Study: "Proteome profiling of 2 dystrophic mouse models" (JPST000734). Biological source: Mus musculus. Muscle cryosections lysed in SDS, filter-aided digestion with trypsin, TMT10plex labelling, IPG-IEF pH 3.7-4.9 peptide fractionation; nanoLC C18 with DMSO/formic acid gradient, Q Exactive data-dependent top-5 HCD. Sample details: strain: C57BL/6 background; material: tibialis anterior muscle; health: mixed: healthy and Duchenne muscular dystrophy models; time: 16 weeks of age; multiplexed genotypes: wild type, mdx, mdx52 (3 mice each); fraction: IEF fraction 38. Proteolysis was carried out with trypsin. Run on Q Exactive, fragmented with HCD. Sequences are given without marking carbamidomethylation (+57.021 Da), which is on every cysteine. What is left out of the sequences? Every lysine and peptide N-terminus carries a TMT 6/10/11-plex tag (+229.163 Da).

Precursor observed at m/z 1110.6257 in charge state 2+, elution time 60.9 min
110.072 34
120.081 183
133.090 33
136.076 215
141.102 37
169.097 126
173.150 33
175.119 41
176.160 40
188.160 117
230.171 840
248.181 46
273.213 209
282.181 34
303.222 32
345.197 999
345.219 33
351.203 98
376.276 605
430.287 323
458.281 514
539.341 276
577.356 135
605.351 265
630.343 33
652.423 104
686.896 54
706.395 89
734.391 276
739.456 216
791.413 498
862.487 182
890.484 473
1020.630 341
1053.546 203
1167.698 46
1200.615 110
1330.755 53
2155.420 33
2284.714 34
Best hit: DIFEGVYFPAISLYK (0.99)
Monoisotopic mass: 2219.2284 Da; Intensity explained: 89%; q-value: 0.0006; Protein: Set1/Ash2 histone methyltransferase complex subunit ASH2 (Ash2l, Q91X20); Position in protein: 551-565; Stretches of unproven order: P9-I11
Peak assignments:
120.08	immonium F
136.08	immonium Y
141.10	PA-28 internal
169.10	PA internal
230.17	cleaved tag
282.18	PAI internal
345.20	b_1
376.28	y_1
430.29	a_2
458.28	b_2
539.34	y_2
577.36	a_3
605.35	b_3
652.42	y_3
706.40	a_4
734.39	b_4
739.46	y_4
791.41	b_5
862.49	a_6
890.48	b_6
1020.63	y_7
1053.55	b_7
1167.70	y_8
1200.62	b_8
1330.76	y_9